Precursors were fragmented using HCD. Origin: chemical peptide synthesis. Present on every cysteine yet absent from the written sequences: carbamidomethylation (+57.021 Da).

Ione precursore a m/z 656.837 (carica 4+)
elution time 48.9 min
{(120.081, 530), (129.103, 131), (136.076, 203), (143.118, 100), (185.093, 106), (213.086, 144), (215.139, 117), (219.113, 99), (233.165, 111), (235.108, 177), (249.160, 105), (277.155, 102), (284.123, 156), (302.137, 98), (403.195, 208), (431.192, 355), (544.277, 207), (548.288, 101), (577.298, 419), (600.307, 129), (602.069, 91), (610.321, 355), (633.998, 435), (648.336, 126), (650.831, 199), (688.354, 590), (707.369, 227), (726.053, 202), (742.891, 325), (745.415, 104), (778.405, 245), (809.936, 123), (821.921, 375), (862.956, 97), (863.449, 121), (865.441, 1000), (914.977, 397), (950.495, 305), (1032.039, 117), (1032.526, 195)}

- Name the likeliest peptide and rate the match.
  ETAFLYAVSSAALTHTLARACSAGR
Estimated confidence: 99%

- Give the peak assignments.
  600.307 is y11 2+, 650.831 is y12 2+ +T, 707.369 is y13 2+ +L, 742.891 is y14 2+ +A, 778.405 is y15 2+ +A, 821.921 is y16 2+ +S, 548.288 is y16 3+, 865.441 is y17 2+ +S, 577.298 is y17 3+, 914.977 is y18 2+ +V, 610.321 is y18 3+, 950.495 is y19 2+ +A, 633.998 is y19 3+, 688.354 is y20 3+ +Y, 726.053 is y21 3+ +L, 302.137 is b3 +ETA, 213.086 is b2-H2O, 284.123 is b3-H2O, 431.192 is b4-H2O, 544.277 is b5-H2O, 215.139 is int. LT, 219.113 is int. AF, 235.108 is int. YA, 249.160 is int. LY-CO, 277.155 is int. LY, 120.081 is imm. F, 136.076 is imm. Y

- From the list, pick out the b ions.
  b3.